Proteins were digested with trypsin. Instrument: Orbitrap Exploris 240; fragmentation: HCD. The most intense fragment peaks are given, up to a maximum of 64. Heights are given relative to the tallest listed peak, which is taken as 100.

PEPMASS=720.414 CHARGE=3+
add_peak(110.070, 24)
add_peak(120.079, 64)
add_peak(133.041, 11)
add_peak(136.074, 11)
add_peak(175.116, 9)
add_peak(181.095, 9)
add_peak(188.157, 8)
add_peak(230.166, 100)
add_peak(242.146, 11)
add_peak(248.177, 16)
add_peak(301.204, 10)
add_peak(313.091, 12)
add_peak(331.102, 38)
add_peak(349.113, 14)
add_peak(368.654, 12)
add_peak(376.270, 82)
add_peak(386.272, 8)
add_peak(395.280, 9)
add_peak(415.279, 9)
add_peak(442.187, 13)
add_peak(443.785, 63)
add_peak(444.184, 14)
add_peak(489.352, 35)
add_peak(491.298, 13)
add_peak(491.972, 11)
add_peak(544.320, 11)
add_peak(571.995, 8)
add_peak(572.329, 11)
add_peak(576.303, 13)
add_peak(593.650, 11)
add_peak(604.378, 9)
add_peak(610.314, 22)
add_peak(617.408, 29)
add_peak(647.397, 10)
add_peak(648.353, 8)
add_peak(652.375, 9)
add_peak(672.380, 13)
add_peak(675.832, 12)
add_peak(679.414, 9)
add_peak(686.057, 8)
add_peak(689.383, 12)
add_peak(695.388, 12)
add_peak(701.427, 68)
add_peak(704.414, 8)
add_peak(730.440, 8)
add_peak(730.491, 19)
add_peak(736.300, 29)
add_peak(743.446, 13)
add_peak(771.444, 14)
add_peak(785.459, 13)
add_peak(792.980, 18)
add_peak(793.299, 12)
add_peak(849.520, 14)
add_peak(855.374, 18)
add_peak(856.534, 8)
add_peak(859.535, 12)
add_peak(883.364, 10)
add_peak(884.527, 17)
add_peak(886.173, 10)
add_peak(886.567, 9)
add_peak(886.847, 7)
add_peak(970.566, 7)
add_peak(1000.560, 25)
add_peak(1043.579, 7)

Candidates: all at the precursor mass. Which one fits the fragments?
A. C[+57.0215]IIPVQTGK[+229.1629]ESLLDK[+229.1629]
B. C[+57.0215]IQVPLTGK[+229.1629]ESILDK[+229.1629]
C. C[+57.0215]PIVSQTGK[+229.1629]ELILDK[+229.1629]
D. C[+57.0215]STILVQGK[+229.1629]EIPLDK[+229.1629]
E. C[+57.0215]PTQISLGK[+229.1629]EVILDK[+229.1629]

Selected: D, C[+57.0215]STILVQGK[+229.1629]EIPLDK[+229.1629].

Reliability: near certain, 99%
Fragment matches:
| m/z | ion |
|---|---|
| 133.041 | a1 |
| 230.166 | intact tag |
| 331.102 | b3-H2O |
| 349.113 | b3 |
| 376.270 | y1 |
| 444.184 | b4-H2O |
| 491.298 | y2 |
| 544.320 | int GK[+229.1629]E |
| 604.378 | y3 |
| 672.380 | int QGK[+229.1629]E |
| 679.414 | y8²⁺ |
| 701.427 | y4 |
| 743.446 | y9²⁺ |
| 792.980 | y10²⁺ |
| 849.520 | y11²⁺ |